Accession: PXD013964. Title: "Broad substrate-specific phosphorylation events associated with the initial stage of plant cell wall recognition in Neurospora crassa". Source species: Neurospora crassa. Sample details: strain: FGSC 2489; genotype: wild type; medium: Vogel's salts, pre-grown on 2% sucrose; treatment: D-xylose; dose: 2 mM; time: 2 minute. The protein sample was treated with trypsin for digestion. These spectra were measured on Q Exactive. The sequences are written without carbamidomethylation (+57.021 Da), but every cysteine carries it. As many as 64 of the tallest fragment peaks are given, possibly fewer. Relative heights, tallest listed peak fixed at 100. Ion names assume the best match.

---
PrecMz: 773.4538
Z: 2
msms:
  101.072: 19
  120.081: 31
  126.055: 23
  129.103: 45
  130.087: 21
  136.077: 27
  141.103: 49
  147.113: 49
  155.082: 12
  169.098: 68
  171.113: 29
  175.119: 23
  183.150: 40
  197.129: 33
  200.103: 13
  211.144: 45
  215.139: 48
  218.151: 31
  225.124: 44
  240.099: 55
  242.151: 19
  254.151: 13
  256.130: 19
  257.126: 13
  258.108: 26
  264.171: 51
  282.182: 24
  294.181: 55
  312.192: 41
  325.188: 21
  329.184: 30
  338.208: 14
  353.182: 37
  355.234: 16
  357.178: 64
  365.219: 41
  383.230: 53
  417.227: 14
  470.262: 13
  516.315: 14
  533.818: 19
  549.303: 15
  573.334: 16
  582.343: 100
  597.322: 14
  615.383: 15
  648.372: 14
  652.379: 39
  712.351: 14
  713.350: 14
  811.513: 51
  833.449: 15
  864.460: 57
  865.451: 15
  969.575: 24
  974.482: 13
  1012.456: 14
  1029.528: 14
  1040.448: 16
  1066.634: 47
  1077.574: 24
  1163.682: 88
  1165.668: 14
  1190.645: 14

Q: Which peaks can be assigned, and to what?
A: 147.113 -> y1 | 218.151 -> y2 | 516.315 -> y5 | 615.383 -> y6 | 811.513 -> y8 | 969.575 -> y10 | 1066.634 -> y11 | 533.818 -> y11++ | 1163.682 -> y12 | 582.343 -> y12++ | 169.098 -> b2 | 282.182 -> b3 | 383.230 -> b4 | 129.103 -> y1-H2O | 130.087 -> y1-NH3 | 573.334 -> y12-H2O++ | 264.171 -> b3-H2O | 365.219 -> b4-H2O | 141.103 -> a2 | 355.234 -> a4 | 256.130 -> internal PGT | 294.181 -> internal PLT-H2O | 312.192 -> internal PLT | 353.182 -> internal TPPG | 549.303 -> internal PPGTPV

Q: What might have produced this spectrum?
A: APLTPPGTPVVNALAK
Posterior probability: 0.99

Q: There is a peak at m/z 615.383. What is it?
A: Identity of m/z 615.383: y6 - the last 6 residues (VNALAK), charge 1+.

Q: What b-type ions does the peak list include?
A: b2, b3 and b4.

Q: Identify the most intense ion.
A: The signal at m/z 582.343 is annotated y12++: the last 12 residues (PPGTPVVNALAK), charge 2+.

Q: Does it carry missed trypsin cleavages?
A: None present.